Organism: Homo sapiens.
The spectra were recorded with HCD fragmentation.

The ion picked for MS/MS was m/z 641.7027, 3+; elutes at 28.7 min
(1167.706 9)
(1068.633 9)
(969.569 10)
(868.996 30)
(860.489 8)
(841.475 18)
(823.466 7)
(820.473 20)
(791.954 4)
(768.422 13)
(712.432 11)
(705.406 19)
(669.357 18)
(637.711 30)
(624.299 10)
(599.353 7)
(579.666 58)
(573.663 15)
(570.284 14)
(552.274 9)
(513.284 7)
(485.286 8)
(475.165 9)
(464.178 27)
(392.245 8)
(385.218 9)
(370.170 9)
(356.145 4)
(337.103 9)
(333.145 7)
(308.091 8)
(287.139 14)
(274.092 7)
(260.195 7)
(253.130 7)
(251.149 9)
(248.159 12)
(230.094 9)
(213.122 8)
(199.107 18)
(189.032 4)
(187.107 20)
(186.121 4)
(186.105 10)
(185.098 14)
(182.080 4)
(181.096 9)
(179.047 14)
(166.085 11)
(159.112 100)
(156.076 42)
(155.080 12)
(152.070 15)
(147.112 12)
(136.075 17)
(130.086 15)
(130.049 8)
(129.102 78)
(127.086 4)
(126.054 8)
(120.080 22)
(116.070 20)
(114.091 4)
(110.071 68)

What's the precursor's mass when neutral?
That works out to 1922.086 Da: (m/z − 1.00728) × 3.

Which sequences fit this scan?
- SVPGSQTVVVKEITIHTK (99%)

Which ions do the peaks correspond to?
159.112 = a2, 129.102 = y1-H2O, 110.071 = Imm-H, 579.666 = y16 3+, 868.996 = y16 2+, 187.107 = b2, 116.070 = y2-NH3 2+, 820.473 = y15 2+, 841.475 = y7, 130.086 = y1-NH3, 570.284 = int(PGSQTV), 147.112 = y1, 248.159 = y2, 712.432 = y6, 969.569 = y8, 385.218 = y3, 1068.633 = y9, 370.170 = int(PGSQ), 1167.706 = y10, 485.286 = y8 2+, 860.489 = y16-NH3 2+, 823.466 = y7-H2O, 599.353 = y5, 791.954 = y14 2+